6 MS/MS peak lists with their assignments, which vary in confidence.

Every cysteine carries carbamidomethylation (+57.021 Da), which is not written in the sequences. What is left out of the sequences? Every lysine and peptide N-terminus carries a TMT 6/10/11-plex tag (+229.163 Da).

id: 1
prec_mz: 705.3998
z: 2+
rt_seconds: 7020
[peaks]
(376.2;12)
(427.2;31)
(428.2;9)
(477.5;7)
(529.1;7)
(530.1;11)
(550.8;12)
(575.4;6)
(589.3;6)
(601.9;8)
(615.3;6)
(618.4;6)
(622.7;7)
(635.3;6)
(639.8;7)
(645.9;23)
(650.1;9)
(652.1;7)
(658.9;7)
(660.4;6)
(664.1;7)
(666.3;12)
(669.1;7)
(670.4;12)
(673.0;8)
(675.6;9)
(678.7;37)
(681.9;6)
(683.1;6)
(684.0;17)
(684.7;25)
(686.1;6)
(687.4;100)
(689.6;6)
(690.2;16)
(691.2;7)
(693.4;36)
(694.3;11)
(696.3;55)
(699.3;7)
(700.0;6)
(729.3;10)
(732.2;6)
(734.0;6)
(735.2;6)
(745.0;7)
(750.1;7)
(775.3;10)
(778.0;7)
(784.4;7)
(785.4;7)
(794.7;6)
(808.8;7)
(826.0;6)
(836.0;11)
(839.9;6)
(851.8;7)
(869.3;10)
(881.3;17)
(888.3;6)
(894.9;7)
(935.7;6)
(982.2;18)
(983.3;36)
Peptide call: SRSPSHTRPR - uncertain
Fragment matches: y4+ (529.1), y5+ (666.3), p-H2O++ (696.3), y6-H2O+ (735.2), b6+ (881.3)

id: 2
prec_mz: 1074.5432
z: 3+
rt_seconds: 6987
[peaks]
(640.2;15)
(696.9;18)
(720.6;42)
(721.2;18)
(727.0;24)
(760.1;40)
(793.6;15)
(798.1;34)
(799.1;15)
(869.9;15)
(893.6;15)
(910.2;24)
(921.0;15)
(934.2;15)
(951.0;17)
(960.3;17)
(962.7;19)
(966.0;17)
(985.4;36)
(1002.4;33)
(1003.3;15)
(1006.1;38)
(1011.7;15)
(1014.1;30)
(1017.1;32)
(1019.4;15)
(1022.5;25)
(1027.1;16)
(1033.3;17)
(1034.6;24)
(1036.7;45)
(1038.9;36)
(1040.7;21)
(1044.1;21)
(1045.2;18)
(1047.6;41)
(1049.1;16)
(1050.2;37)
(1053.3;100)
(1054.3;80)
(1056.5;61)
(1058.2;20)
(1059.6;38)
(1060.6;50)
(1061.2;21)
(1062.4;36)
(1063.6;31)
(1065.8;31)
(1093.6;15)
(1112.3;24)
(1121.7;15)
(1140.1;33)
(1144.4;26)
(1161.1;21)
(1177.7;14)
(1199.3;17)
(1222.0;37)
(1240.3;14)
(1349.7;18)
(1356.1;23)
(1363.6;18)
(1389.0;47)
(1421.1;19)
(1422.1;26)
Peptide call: no reliable match

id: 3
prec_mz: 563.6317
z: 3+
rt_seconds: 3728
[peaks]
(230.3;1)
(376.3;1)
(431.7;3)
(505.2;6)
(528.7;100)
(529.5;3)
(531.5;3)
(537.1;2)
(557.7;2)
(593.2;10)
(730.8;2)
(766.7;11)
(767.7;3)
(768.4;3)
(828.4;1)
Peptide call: LADELGGLWENSR - probable
Fragment matches: y3+ (376.3), y7++ (431.7), y4+ (505.2), b9++ (593.2), b6+ (828.4)

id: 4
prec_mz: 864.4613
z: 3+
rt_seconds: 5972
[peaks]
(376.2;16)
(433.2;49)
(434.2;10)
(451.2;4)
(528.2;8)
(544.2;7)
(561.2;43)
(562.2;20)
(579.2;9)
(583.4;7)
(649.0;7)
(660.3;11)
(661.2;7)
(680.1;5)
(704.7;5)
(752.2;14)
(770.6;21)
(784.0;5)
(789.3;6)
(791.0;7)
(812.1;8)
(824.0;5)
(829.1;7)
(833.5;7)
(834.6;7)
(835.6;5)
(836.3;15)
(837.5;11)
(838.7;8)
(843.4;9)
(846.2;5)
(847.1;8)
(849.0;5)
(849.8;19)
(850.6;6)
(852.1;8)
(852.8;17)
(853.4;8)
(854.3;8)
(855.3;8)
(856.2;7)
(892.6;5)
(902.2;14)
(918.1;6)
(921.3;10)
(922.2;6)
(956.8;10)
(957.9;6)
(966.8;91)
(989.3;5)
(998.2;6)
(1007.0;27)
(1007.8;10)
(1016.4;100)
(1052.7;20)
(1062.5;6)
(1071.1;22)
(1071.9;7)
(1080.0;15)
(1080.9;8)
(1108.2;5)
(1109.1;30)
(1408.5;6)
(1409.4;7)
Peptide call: no confident match

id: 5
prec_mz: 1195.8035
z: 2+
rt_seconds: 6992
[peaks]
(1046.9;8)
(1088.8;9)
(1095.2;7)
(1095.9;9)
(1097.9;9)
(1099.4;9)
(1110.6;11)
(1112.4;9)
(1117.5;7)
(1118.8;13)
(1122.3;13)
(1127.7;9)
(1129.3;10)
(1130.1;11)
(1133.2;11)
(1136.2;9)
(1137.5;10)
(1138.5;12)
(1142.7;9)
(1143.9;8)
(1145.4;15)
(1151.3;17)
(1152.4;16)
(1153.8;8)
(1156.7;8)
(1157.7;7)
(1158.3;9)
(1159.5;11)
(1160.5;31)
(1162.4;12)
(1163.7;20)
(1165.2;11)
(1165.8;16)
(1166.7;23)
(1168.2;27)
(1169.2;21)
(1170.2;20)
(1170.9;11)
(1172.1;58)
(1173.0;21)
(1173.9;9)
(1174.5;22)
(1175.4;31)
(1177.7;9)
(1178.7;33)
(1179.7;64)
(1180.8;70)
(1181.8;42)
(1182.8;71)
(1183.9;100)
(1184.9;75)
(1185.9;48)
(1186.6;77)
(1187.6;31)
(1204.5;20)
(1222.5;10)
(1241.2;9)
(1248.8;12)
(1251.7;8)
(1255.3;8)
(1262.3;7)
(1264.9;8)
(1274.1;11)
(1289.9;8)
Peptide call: none found

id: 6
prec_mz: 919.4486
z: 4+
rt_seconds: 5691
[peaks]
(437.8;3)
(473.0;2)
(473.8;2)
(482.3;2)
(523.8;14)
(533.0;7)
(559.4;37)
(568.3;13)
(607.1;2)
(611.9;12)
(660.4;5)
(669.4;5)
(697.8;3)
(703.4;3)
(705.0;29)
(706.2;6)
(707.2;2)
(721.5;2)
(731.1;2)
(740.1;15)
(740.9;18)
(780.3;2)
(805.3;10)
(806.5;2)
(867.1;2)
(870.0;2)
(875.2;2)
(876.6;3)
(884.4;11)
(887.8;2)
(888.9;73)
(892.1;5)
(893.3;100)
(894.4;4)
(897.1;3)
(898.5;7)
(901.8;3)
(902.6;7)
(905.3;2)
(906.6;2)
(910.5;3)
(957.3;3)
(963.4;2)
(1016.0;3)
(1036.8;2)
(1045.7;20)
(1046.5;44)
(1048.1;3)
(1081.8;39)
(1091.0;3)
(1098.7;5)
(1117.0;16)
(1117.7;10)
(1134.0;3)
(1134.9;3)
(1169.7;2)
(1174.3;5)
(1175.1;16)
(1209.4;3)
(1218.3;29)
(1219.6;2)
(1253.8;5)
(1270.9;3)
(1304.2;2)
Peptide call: none found

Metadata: Species sampled: Mus musculus. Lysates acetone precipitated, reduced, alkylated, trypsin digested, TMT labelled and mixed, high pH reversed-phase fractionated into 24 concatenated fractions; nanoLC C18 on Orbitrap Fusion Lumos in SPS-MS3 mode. Digested with trypsin. The technique used to fragment the peptides was CID. The fragment scans are low resolution (about ±0.5 m/z).